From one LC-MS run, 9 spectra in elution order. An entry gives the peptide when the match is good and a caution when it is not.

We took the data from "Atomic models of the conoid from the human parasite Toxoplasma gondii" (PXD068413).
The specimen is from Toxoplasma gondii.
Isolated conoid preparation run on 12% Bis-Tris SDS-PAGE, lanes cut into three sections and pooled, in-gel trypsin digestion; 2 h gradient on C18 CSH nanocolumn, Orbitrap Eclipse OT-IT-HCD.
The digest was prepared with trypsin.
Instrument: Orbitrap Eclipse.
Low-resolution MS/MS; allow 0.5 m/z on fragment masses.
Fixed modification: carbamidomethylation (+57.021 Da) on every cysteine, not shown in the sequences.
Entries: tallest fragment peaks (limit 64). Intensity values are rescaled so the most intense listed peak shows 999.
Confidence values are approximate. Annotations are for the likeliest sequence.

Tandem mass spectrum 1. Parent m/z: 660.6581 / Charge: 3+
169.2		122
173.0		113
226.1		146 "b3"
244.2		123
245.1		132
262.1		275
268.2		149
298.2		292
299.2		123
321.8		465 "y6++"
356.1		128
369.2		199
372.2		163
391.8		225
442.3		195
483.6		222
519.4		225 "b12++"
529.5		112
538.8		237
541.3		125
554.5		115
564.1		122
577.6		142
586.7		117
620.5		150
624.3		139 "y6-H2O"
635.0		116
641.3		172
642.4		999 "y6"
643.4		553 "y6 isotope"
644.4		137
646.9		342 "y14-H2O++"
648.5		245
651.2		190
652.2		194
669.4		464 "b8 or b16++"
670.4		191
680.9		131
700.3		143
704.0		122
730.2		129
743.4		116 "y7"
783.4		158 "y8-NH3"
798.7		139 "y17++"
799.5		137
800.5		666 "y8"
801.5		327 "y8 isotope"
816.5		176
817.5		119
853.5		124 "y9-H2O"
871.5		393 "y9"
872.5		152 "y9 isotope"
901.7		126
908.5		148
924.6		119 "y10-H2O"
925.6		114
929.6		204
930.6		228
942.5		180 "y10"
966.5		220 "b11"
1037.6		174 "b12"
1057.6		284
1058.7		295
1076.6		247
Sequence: AGPSADAVPAEAAAGTPQGNAR with an M+1 precursor
Confidence in the match: fairly confident
Other candidates: none in contention
Modifications: none
Share of listed intensity explained: 45%
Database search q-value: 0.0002
Source protein: GAF domain-containing protein (TGME49_270800, S8GIX1)
Observed mass: 1978.952 Da (M+1 peak)

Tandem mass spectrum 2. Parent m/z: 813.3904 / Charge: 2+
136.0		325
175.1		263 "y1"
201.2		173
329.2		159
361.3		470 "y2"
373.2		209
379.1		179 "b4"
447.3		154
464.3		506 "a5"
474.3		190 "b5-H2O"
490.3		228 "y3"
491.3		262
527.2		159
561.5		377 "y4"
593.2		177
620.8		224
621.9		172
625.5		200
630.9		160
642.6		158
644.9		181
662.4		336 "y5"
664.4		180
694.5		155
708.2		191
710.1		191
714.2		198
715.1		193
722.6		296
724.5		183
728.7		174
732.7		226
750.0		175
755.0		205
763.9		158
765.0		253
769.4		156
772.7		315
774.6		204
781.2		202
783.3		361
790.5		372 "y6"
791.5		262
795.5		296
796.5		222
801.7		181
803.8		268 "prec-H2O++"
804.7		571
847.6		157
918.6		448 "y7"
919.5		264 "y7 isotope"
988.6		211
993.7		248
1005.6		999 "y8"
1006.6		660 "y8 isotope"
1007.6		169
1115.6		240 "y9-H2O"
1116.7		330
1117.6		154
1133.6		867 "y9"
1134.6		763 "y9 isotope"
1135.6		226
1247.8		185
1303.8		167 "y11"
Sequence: YGTGIQSQQTAEWR with an M+1 precursor
Confidence in the match: confident
Other candidates: none in contention
Modifications: none
Share of listed intensity explained: 43%
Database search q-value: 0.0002
Source protein: Microneme protein MIC13 (MIC13, A0A125YWL1)
Observed mass: 1624.766 Da (M+1 peak)

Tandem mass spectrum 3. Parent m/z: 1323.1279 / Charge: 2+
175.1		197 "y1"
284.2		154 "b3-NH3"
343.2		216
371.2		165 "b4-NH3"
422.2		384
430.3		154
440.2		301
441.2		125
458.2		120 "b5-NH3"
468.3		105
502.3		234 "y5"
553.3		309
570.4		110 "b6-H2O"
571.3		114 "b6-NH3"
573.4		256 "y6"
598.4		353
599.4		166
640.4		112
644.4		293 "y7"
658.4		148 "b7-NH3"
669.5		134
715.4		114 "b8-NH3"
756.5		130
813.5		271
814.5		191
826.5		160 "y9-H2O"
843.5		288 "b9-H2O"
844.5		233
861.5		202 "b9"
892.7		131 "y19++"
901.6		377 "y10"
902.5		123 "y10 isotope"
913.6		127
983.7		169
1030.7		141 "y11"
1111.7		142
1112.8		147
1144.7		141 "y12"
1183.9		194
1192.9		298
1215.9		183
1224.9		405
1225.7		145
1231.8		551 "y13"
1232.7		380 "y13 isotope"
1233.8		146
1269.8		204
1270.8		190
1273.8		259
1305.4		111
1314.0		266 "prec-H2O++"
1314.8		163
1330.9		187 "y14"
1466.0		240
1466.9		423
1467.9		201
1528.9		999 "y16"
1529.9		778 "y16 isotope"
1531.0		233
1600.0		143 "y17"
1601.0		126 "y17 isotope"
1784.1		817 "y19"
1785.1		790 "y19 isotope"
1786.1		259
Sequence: QGDSSLSGEPSAPTVSNEGTVAAGQAAR with an M+1 precursor
Confidence in the match: confident
Other candidates: none in contention
Modifications: none
Share of listed intensity explained: 53%
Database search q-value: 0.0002
Source protein: Uncharacterized protein (TGME49_319510, A0A125YM63)
Observed mass: 2644.241 Da (M+1 peak)

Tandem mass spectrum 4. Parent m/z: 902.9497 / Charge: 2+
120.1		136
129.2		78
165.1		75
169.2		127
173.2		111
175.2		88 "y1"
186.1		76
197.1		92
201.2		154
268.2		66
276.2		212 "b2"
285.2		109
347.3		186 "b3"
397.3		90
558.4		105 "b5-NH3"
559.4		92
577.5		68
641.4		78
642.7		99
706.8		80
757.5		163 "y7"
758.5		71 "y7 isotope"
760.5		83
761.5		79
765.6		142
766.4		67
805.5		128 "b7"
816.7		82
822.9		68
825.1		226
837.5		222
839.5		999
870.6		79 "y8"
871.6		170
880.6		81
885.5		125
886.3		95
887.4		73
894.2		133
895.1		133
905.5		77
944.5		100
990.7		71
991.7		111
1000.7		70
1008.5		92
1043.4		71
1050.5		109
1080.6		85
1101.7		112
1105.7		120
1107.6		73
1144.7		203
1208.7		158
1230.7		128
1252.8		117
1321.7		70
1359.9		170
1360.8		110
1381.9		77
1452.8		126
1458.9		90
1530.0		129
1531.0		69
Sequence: FQAVEETELSHSLASR with an M+1 precursor
Confidence in the match: leaning
Other candidates: none in contention
Observed mass: 1803.885 Da (M+1 peak)

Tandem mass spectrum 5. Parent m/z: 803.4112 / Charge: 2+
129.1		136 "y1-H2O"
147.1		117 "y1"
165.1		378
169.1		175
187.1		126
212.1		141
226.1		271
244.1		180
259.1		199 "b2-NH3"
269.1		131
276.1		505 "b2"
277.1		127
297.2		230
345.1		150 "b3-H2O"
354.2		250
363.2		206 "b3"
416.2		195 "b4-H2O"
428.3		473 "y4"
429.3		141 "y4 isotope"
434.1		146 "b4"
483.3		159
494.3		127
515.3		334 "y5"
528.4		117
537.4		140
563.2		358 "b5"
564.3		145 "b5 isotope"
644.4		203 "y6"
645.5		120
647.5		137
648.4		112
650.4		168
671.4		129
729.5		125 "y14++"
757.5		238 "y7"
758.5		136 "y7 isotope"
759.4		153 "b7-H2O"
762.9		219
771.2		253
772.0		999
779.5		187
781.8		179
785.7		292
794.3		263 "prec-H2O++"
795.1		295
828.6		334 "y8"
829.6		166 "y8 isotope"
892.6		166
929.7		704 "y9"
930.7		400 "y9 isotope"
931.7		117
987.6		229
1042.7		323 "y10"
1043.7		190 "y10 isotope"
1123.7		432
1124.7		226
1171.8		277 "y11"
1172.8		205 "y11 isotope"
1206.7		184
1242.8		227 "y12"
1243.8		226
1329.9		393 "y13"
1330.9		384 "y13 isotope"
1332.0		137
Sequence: M(ox)QSAEITALESPAIK with an M+1 precursor
Confidence in the match: fairly confident
Other candidates: none in contention
Modifications: oxidation on M1
Share of listed intensity explained: 52%
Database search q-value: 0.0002
Source protein: Uncharacterized protein (TGME49_265370, A0A125YGW2)
Observed mass: 1604.808 Da (M+1 peak)

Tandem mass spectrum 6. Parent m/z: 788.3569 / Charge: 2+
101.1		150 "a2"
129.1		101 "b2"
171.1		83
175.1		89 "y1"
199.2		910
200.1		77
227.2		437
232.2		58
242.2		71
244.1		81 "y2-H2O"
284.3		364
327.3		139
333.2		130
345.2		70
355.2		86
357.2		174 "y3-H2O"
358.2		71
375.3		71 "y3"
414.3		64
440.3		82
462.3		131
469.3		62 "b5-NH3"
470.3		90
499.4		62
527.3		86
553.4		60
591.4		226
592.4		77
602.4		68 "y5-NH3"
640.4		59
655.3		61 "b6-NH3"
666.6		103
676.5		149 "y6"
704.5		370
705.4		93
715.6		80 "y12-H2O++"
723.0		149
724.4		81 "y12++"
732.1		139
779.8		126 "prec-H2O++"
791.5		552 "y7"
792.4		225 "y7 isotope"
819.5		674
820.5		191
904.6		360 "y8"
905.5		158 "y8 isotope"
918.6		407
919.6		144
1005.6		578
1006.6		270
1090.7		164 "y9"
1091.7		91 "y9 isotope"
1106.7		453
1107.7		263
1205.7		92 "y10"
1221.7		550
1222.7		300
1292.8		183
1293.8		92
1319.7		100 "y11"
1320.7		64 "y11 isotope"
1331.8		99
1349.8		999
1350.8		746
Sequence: GAQNDWLN(deam)GEDLSR
Confidence in the match: fairly confident
Other candidates: none in contention
Modifications: deamidation on N8
Share of listed intensity explained: 23%
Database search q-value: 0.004
Source protein: SAG-related sequence SRS29A (SRS29A, S8GAG4)
Observed mass: 1574.699 Da

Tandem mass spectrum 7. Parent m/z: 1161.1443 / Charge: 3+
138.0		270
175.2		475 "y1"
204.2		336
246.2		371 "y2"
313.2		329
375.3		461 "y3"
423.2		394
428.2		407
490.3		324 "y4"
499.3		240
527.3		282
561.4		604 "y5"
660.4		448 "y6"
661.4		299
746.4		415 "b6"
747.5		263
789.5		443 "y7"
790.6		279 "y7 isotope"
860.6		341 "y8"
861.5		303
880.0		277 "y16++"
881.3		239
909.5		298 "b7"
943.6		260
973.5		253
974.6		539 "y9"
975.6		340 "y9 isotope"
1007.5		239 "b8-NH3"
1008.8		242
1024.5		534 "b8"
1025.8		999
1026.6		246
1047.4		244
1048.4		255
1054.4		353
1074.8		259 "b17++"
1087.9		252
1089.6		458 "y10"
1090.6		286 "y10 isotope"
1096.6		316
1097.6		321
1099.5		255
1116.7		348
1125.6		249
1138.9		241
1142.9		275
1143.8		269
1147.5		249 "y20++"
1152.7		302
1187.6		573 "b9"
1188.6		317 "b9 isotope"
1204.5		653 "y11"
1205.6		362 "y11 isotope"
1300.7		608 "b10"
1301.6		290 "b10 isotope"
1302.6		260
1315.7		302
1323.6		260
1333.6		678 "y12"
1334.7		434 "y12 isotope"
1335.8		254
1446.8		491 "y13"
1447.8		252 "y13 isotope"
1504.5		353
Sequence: NTTYHEYDYLCM(ox)DPSQLEDDNAEVADEAR with an M+1 precursor
Confidence in the match: confident
Other candidates: none in contention
Modifications: oxidation on M12
Share of listed intensity explained: 54%
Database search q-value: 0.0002
Source protein: HEAT repeat-containing protein (TGME49_216590, S8ETD7)
Observed mass: 3480.411 Da (M+1 peak)

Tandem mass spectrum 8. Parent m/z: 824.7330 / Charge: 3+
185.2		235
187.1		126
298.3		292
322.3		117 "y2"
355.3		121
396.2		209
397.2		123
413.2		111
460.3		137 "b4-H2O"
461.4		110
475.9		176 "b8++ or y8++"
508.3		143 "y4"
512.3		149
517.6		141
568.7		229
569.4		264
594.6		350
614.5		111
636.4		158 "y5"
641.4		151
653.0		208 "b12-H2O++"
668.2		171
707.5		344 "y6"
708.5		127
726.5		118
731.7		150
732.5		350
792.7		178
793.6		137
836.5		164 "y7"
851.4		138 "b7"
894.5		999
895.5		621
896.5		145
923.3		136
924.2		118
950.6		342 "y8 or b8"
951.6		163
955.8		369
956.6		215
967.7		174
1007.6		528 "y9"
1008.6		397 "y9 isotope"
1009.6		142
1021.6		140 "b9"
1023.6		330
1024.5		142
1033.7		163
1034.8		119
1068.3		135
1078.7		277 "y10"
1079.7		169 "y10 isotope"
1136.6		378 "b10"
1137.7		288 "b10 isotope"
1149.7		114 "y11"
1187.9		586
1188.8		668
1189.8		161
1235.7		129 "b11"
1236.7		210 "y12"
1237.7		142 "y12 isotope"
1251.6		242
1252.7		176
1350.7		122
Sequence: LQHVEEDVADVSAAGNEAQSVFR with an M+1 precursor
Confidence in the match: confident
Other candidates: none in contention
Modifications: none
Share of listed intensity explained: 32%
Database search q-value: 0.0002
Source protein: SF-assemblin (TGME49_318760, A0A125YHP8)
Observed mass: 2471.177 Da (M+1 peak)

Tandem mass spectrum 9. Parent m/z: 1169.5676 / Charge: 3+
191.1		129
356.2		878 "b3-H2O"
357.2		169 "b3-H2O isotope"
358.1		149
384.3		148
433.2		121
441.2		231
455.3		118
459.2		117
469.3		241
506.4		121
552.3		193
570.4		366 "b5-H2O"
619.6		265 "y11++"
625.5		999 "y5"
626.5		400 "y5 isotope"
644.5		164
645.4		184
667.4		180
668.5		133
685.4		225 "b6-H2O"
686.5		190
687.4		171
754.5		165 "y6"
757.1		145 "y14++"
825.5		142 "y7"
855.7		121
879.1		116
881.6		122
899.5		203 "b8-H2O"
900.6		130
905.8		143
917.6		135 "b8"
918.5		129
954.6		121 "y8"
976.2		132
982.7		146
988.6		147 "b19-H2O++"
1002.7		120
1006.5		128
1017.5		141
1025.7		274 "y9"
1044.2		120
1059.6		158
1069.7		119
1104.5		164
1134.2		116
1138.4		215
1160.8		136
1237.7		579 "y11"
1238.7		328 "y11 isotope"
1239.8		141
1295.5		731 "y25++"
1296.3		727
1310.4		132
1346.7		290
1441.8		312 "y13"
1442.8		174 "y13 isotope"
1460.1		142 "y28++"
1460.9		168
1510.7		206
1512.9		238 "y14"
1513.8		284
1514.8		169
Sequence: EPM(ox)LTDLTPSAQAFSTTSVAGFPDAEAEPPQRK with an M+1 precursor
Confidence in the match: fairly confident
Other candidates: none in contention
Modifications: oxidation on M3
Share of listed intensity explained: 50%
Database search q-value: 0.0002
Source protein: Choline transporter-like protein (TGME49_220930, S8FAW6)
Observed mass: 3505.681 Da (M+1 peak)